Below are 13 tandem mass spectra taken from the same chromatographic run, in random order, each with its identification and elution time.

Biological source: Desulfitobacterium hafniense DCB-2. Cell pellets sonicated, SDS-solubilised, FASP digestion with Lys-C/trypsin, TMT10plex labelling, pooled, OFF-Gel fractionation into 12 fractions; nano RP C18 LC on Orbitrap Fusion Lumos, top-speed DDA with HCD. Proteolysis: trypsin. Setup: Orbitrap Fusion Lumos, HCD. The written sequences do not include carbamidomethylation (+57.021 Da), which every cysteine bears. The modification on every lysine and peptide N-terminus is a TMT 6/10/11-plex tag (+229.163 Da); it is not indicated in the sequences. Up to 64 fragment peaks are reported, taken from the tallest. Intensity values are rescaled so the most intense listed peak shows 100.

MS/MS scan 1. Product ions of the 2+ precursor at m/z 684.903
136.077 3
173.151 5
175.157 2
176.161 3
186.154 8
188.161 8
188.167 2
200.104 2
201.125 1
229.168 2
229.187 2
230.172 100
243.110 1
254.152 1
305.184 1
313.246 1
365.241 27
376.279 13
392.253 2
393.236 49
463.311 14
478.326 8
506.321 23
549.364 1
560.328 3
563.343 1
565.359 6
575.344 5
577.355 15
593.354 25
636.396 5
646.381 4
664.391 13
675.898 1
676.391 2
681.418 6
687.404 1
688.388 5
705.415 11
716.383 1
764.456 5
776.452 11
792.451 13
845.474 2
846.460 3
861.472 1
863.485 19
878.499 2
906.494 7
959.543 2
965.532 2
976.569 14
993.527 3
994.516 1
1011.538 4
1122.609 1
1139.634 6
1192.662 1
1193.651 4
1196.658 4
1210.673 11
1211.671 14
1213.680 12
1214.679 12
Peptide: YLSAQNSK 0.99
Fragment assignments: tag ion 230.172, b1 393.236, a1 365.241, b3 593.354, b2 506.321, y6 863.485, y3 577.355, y7 976.569, y2 463.311, b5 792.451, b4 664.391, y1 376.279, y5 776.452, y4 705.415, a2 478.326, b6 906.494, a3 565.359, y4-NH3 688.388, a4 636.396, a5 764.456, b3-H2O 575.344, b4-H2O 646.381, y6-NH3 846.460, b7 993.527, Imm-Y 136.077, y3-NH3 560.328, a6 878.499, y7-NH3 959.543, prec-NH3++ 676.391, a7 965.532, y6-H2O 845.474, int(AQ) 200.104, int(LS) 201.125, y4-H2O 687.404, int(QN) 243.110, prec-H2O++ 675.898
tR = 63.4 min

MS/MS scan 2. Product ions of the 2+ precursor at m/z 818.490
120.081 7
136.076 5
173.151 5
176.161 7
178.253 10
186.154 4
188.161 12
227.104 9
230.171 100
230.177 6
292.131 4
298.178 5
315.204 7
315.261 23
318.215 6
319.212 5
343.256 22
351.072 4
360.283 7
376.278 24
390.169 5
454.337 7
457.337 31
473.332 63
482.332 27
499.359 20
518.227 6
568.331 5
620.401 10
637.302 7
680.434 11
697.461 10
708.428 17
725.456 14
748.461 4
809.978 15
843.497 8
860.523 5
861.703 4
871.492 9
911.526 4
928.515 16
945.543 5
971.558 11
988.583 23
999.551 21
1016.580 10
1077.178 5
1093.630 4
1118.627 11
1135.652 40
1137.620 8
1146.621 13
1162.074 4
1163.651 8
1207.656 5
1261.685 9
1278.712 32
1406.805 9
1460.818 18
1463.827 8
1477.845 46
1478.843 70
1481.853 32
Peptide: IRPEYGAFPK 0.99
Fragment assignments: tag ion 230.171, y2 473.332, a8 1135.652, b2-NH3 482.332, y1 376.278, a7 988.583, a1 315.261, b1 343.256, b7-NH3 999.551, b2 499.359, b4-NH3 708.428, b6-NH3 928.515, prec-NH3++ 809.978, b4 725.456, b8-NH3 1146.621, y3 620.401, a4 697.461, b7 1016.580, b5-NH3 871.492, y8 1137.620, b8 1163.651, Imm-F 120.081, int(PEYGA) 518.227, b6 945.543, int(PEY) 390.169, Imm-Y 136.076, y6 911.526, y5 748.461, int(YGA) 292.131
tR = 76.4 min

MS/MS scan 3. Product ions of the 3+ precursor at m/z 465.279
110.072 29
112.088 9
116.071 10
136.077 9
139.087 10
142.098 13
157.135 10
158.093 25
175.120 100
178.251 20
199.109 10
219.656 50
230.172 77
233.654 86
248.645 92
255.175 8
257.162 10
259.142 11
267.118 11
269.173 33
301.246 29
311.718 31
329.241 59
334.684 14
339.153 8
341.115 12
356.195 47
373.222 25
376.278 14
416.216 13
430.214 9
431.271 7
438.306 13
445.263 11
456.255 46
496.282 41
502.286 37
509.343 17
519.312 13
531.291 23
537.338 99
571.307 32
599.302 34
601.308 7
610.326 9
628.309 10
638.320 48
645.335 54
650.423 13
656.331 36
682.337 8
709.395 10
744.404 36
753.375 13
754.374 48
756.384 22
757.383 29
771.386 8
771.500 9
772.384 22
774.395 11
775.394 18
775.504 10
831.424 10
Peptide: VHAIVNGTPTR 0.99
Fragment assignments: y1 175.120, b3 537.338, b2++ 233.654, tag ion 230.172, b1 329.241, y6 645.335, y3-NH3 356.195, y4-H2O 456.255, y7 744.404, b3++ 269.173, Imm-H 110.072, a1 301.246, y1-NH3 158.093, y3 373.222, y5 531.291, a3 509.343, b4 650.423, a2 438.306, y2-NH3 259.142, int(TP) 199.109, y6-NH3 628.309, Imm-R-NH3 112.088
tR = 57.5 min

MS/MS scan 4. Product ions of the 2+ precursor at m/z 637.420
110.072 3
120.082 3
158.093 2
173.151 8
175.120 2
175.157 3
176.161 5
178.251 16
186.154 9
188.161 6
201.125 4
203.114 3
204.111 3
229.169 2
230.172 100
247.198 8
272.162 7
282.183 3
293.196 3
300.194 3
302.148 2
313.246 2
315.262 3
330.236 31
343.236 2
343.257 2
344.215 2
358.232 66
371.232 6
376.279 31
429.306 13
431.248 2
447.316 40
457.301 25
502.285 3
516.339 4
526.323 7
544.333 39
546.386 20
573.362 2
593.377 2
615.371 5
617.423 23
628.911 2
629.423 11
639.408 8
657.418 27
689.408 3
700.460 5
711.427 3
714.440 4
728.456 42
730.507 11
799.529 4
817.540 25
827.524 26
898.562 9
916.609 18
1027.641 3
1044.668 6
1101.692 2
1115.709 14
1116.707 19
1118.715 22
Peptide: QVSLAVAK 0.99
Fragment assignments: tag ion 230.172, b1 358.232, b5 728.456, y2 447.316, b3 544.333, y1 376.279, a1 330.236, b4 657.418, b6 827.524, b2 457.301, y6 817.540, y4 617.423, y3 546.386, y7 916.609, a2 429.306, a4 629.423, y5 730.507, b7 898.562, b4-H2O 639.408, int(SLA) 272.162, b3-H2O 526.323, int(VSLA) 371.232, a5 700.460, y6-H2O 799.529, int(SL) 201.125, a3 516.339, b5-NH3 711.427, int(VSL-H2O) 282.183, int(VSL) 300.194, prec-NH3++ 628.911
tR = 77.4 min

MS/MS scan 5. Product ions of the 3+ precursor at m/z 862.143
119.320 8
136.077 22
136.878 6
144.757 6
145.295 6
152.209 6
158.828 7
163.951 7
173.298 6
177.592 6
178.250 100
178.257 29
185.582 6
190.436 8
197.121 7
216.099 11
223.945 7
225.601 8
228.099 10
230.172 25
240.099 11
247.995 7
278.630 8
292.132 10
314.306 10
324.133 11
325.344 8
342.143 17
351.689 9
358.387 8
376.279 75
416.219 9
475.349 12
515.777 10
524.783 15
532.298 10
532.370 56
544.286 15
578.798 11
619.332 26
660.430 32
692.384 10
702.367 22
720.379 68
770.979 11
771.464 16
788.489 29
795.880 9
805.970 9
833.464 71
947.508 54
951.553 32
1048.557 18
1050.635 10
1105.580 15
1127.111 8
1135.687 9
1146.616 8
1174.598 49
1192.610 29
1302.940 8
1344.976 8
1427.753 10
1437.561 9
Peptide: STNSTINTGSVASALYQQGVK 0.99
Fragment assignments: y1 376.279, b6 833.464, b5 720.379, y3 532.370, b7 947.508, b10-H2O 1174.598, y4 660.430, y6 951.553, b10 1192.610, y5 788.489, b4 619.332, tag ion 230.172, Imm-Y 136.077, b5-H2O 702.367, b8 1048.557, y5-NH3 771.464, b9 1105.580, y2 475.349, int(TN) 216.099, int(YQ) 292.132, a5 692.384, b3 532.298, y8 1135.687, int(NSTI) 416.219
tR = 90.9 min

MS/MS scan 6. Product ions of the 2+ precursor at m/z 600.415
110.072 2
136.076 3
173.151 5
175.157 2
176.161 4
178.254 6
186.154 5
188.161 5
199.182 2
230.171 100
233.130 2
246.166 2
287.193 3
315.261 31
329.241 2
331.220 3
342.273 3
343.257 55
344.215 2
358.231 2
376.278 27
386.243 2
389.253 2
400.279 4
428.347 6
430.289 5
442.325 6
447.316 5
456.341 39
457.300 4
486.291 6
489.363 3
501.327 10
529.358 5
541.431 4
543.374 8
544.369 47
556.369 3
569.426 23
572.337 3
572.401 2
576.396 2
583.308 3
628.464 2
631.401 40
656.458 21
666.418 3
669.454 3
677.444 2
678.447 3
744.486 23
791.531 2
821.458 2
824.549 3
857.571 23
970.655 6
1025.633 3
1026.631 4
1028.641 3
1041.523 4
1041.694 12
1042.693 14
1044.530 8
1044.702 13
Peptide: IIISPAK 0.99
Fragment assignments: tag ion 230.171, b1 343.257, y3 544.369, y4 631.401, b2 456.341, a1 315.261, y1 376.278, y6 857.571, b3 569.426, y5 744.486, b4 656.458, a2 428.347, y2-NH3 430.289, y2 447.316, a3 541.431, b6 824.549, a4 628.464
tR = 85.7 min

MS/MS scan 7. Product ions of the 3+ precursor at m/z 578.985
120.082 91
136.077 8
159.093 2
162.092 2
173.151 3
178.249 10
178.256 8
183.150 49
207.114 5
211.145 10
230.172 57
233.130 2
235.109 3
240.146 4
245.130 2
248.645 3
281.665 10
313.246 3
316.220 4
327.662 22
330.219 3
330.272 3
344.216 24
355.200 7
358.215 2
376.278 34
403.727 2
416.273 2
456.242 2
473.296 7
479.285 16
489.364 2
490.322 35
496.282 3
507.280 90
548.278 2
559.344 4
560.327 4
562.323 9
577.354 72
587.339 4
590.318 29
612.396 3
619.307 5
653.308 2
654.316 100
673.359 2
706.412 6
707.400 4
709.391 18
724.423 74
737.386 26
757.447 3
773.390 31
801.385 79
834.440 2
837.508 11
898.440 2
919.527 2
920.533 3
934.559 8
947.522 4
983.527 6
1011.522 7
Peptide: NYM(ox)FPIFSNK 0.99
Fragment assignments: b3 654.316, Imm-F 120.082, b2 507.280, b4 801.385, y4 724.423, y3 577.354, tag ion 230.172, int(PI-CO) 183.150, y2 490.322, y1 376.278, a4 773.390, b3-CH4SO 590.318, b4-CH4SO 737.386, b1 344.216, a2 479.285, y5 837.508, int(PI) 211.145, Imm-Y 136.077, y6 934.559, y2-NH3 473.296, b6 1011.522, a6 983.527, y4-H2O 706.412, int(FS-CO) 207.114, y3-H2O 559.344, b6-CH4SO 947.522, a1 316.220, y3-NH3 560.327, y4-NH3 707.400, int(FS) 235.109, int(FP) 245.130, b5-CH4SO 834.440, b5 898.440, int(FPI) 358.215
tR = 100.9 min

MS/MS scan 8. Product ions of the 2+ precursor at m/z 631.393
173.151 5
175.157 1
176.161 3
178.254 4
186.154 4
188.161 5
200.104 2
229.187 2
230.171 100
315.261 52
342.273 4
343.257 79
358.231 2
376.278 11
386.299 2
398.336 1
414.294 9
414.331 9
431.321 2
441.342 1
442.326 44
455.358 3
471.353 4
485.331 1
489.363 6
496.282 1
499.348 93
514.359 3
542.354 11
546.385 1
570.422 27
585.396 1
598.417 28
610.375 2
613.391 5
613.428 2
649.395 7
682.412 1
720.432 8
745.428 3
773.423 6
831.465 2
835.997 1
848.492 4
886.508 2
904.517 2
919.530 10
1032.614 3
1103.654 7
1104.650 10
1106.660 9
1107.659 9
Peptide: LAQACLK 0.99
Fragment assignments: tag ion 230.171, b1 343.257, a1 315.261, y1 376.278, b3 542.354, y6 919.530, b2 414.294, y4 720.432, y3 649.395, y2 489.363, b5 773.423, b4 613.391, y2-H2O 471.353, y5 848.492, a5 745.428, a3 514.359, b6 886.508, a2 386.299, y5-NH3 831.465, a4 585.396
tR = 73.6 min

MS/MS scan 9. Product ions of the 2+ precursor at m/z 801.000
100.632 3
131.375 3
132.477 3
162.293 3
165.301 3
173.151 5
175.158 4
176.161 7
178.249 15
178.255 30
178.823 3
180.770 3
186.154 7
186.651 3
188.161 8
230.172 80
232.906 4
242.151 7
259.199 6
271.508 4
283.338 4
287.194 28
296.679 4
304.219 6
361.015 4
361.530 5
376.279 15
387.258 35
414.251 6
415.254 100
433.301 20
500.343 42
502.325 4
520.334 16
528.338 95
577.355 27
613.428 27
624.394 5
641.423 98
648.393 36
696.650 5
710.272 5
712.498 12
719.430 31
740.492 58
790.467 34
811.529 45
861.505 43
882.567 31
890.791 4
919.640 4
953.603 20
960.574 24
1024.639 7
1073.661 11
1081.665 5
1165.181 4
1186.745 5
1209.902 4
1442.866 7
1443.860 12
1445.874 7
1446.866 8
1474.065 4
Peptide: GQLLVAAAAGSGK 0.99
Fragment assignments: b2 415.254, b4 641.423, b3 528.338, tag ion 230.172, b5 740.492, b6 811.529, y8 861.505, a3 500.343, y5 648.393, a2 387.258, y7 790.467, b7 882.567, y6 719.430, b1 287.194, a4 613.428, y4 577.355, y9 960.574, y2 433.301, b8 953.603, y3 520.334, y1 376.279, a5 712.498, y10 1073.661, b9 1024.639, int(QL) 242.151, a1 259.199, b10 1081.665, b4-NH3 624.394, y11 1186.745, y3-H2O 502.325
tR = 86.1 min

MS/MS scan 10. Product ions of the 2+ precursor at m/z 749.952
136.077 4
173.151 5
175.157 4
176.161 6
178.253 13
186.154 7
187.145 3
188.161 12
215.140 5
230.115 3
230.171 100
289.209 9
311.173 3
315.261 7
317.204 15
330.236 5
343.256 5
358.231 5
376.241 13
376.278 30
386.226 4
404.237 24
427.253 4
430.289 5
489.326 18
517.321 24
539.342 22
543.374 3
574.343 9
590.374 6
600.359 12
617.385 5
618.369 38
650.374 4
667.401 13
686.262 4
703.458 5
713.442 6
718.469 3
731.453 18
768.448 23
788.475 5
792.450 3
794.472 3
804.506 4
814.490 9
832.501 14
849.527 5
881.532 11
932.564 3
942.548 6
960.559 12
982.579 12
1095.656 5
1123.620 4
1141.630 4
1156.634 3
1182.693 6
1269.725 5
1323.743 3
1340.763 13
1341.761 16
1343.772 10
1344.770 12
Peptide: SSLTLTQYK 0.99
Fragment assignments: tag ion 230.171, b4 618.369, y1 376.278, b2 404.237, b3 517.321, y4 768.448, y2 539.342, a3 489.326, b5 731.453, b1 317.204, b6 832.501, a2 376.241, y3 667.401, b4-H2O 600.359, b7 960.559, y6 982.579, y5 881.532, a1 289.209, b6-H2O 814.490, y8 1182.693, b7-H2O 942.548, b5-H2O 713.442, a4 590.374, y7 1095.656, a5 703.458, int(LT) 215.140, y3-NH3 650.374, a6 804.506, Imm-Y 136.077, b2-H2O 386.226, b8 1123.620, int(LT-CO) 187.145, a7 932.564, int(TQ) 230.115
tR = 81.0 min

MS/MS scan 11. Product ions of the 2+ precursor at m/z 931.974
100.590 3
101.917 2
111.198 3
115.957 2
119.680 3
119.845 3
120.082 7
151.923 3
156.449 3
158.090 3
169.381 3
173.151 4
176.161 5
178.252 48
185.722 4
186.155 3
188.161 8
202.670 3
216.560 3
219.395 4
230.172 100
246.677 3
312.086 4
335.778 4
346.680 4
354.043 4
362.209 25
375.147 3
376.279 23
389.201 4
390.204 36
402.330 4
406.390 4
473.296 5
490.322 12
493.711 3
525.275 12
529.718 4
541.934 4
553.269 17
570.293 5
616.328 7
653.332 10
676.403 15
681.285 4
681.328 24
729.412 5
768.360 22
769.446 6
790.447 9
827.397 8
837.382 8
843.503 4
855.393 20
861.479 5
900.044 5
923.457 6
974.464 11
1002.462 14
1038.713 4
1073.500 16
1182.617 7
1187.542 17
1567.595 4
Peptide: CYQSSFANWNK 0.99
Fragment assignments: tag ion 230.172, b1 390.204, a1 362.209, b3 681.328, y1 376.279, b4 768.360, b5 855.393, b8 1187.542, b2 553.269, b7 1073.500, y3 676.403, b6 1002.462, y2 490.322, a2 525.275, a6 974.464, a3 653.332, y4 790.447, b5-H2O 837.382, a5 827.397, Imm-F 120.082, y8 1182.617, prec-NH3++ 923.457, y2-NH3 473.296, y5 861.479
tR = 84.0 min

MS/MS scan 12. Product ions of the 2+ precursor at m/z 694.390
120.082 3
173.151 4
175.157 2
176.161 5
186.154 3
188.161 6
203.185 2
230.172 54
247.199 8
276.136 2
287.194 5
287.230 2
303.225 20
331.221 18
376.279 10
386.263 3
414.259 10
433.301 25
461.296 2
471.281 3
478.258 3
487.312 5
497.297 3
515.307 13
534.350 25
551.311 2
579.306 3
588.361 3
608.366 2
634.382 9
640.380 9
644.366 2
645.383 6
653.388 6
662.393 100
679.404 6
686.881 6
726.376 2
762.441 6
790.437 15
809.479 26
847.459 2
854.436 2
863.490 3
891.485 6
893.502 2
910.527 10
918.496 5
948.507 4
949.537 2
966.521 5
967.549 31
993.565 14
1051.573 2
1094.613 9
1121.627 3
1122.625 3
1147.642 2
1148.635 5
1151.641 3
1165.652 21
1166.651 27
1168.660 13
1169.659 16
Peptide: TM(ox)TFQTGK 0.99
Fragment assignments: prec-CH4SO++ 662.393, tag ion 230.172, y5 809.479, y2 433.301, y3 534.350, a1 303.225, b1 331.221, b5-CH4SO 790.437, y7-CH4SO 993.565, b3-CH4SO 515.307, y6 910.527, b2-CH4SO 414.259, y1 376.279, b6-CH4SO 891.485, y4-NH3 645.383, b7-CH4SO 948.507, b2 478.258, b3 579.306, Imm-F 120.082, int(FQ) 276.136, y6-NH3 893.502, b5 854.436, a3 551.311, b4 726.376
tR = 62.4 min

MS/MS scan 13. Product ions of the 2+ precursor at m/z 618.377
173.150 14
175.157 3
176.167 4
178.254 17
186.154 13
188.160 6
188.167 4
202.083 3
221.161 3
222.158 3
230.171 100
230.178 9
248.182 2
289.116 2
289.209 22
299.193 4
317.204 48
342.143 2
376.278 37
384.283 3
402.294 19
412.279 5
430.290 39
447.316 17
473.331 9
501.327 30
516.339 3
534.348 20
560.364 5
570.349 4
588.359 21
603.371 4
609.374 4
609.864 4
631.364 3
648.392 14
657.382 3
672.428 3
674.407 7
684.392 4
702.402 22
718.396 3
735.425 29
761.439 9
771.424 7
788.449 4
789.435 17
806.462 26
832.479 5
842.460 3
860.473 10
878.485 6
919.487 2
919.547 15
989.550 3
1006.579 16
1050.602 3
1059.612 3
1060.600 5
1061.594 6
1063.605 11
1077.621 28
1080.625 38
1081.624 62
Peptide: SLASNSAK 0.99
Fragment assignments: tag ion 230.171, b1 317.204, b2 430.290, y1 376.278, b3 501.327, y5 735.425, y6 806.462, a1 289.209, b5 702.402, b4 588.359, y3 534.348, a2 402.294, y2 447.316, b6 789.435, y7 919.547, y4 648.392, b7 860.473, a3 473.331, a6 761.439, b6-H2O 771.424, a5 674.407, b2-H2O 412.279, a4 560.364, a7 832.479, b5-H2O 684.392, prec-H2O++ 609.374, b4-H2O 570.349, prec-NH3++ 609.864, y6-H2O 788.449, int(SN) 202.083, b7-H2O 842.460, y3-H2O 516.339, y4-NH3 631.364, y5-NH3 718.396, int(SNS) 289.116
tR = 55.9 min